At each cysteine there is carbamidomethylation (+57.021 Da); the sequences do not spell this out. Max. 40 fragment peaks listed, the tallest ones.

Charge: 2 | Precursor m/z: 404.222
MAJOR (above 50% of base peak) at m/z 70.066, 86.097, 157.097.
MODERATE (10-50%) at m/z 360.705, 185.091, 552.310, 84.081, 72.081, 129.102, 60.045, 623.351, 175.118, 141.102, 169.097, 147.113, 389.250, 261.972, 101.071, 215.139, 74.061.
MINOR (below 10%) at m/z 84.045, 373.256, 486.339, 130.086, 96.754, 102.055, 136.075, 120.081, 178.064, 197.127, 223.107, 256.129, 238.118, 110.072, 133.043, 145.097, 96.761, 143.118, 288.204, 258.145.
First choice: SPAYTIR (confidence 99%)
PTMs: none
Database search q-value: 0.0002
Protein match: Cytosolic fatty-acid binding proteins domain-containing protein (TRIADDRAFT_64165, B3S4H2)
Neutral mass: 806.429 Da
Assigned peaks: a1 = 60.045; imm. P = 70.066; imm. T = 74.061; imm. L/I = 86.097; imm. Y = 136.075; int. PA-CO = 141.102; a2 = 157.097; int. PA = 169.097; y1 = 175.118; b2 = 185.091; int. TI-H2O = 197.127; int. TI = 215.139; b3-H2O = 238.118; b3 = 256.129; y2 = 288.204; y6^2 = 360.705; y3 = 389.250; y4 = 552.310; y5 = 623.351

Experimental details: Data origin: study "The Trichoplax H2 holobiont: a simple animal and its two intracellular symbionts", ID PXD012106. The sample analysed here came from Trichoplax sp. H2. Experimental condition: material: whole animals. Peptides were generated by digestion with trypsin. Tandem mass spectra were obtained on Q Exactive by means of HCD fragmentation.